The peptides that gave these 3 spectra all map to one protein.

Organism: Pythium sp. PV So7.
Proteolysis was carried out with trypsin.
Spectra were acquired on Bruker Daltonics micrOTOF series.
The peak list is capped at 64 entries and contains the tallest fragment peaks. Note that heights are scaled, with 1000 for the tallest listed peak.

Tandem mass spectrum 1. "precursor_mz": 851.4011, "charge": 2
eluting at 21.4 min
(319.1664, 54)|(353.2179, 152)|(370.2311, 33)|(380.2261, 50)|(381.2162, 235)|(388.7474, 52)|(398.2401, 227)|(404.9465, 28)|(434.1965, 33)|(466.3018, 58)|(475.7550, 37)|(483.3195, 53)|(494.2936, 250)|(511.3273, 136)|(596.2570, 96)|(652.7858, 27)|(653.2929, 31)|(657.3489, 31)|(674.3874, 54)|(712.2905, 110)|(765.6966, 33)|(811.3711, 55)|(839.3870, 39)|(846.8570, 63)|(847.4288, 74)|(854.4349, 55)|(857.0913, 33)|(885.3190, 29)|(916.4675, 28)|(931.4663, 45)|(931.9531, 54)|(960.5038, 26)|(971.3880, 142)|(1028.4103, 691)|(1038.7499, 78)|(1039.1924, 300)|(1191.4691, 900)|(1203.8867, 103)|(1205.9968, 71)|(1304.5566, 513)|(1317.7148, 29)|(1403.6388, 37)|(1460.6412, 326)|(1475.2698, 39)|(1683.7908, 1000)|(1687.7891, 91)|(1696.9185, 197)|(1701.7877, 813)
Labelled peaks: 319.1664 -> y3; 380.2261 -> b4-H2O; 381.2162 -> b4-NH3; 398.2401 -> b4; 434.1965 -> y4; 494.2936 -> b5-NH3; 511.3273 -> b5; 652.7858 -> y11(2+); 653.2929 -> y11(2+) 13C; 657.3489 -> b6-NH3; 674.3874 -> b6; 712.2905 -> y6; 811.3711 -> y7; 971.3880 -> y8; 1028.4103 -> y9; 1191.4691 -> y10; 1304.5566 -> y11; 1403.6388 -> y12; 1460.6412 -> y13; 1701.7877 -> precursor
Proposed peptide: QIGVIYGC(+57.02)VDYDGSR, very high, 99%

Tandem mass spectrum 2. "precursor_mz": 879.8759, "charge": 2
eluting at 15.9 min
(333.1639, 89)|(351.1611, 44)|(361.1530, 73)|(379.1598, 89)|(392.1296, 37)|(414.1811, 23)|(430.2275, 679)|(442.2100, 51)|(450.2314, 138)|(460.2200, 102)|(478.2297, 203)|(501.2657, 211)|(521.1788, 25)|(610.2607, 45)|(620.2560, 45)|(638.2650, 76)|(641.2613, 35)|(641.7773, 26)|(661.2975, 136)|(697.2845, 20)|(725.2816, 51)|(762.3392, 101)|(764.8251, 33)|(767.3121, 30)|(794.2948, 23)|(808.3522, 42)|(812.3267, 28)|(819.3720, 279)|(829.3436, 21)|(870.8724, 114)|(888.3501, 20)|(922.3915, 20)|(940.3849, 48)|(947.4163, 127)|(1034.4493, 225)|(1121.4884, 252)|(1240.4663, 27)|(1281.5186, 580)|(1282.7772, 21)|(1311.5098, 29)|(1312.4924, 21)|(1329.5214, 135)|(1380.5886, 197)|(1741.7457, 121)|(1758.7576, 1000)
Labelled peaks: 361.1530 -> b4-H2O; 379.1598 -> b4; 430.2275 -> y4; 450.2314 -> a5; 460.2200 -> b5-H2O; 478.2297 -> b5; 501.2657 -> y5; 610.2607 -> a6; 620.2560 -> b6-H2O; 638.2650 -> b6; 641.2613 -> y12(2+); 661.2975 -> y6; 725.2816 -> b7; 762.3392 -> y7; 812.3267 -> b8; 819.3720 -> y8; 870.8724 -> precursor-H2O(2+); 940.3849 -> b9; 947.4163 -> y9; 1034.4493 -> y10; 1121.4884 -> y11; 1240.4663 -> b12-H2O; 1281.5186 -> y12; 1311.5098 -> b13-H2O; 1312.4924 -> b13-NH3; 1329.5214 -> b13; 1380.5886 -> y13
Proposed peptide: GSSFVC(+57.02)SSQGTC(+57.02)APEGK, very high, 99%

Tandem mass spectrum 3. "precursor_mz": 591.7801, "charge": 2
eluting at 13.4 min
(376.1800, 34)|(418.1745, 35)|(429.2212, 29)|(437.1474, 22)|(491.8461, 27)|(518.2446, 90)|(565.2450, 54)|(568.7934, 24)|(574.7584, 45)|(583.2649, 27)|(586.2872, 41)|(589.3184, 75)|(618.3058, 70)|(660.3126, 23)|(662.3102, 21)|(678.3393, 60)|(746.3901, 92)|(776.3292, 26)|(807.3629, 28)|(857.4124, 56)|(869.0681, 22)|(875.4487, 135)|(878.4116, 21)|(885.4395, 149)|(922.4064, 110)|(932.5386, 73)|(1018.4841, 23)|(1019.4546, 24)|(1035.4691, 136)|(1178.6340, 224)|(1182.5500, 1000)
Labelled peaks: 376.1800 -> y3; 418.1745 -> int. C(+57.02)EK; 429.2212 -> y7-H2O(2+); 437.1474 -> b3; 518.2446 -> y8(2+); 565.2450 -> b4; 583.2649 -> precursor-NH3(2+); 618.3058 -> y5; 660.3126 -> b5-H2O; 678.3393 -> b5; 746.3901 -> y6; 807.3629 -> b6; 875.4487 -> y7; 922.4064 -> b7; 1035.4691 -> y8
Proposed peptide: FC(+57.02)EKIEDNK, very high, 99%

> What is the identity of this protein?
EGF-like domain-containing protein (P43SY_007673, A0AAD5M4S1, Pythium insidiosum).

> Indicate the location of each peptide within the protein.
QIGVIYGCVDYDGSR (144-158), GSSFVCSSQGTCAPEGK (192-208), FCEKIEDNK (225-233).

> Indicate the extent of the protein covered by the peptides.
Residue count: 41 covered of 353 total (12%).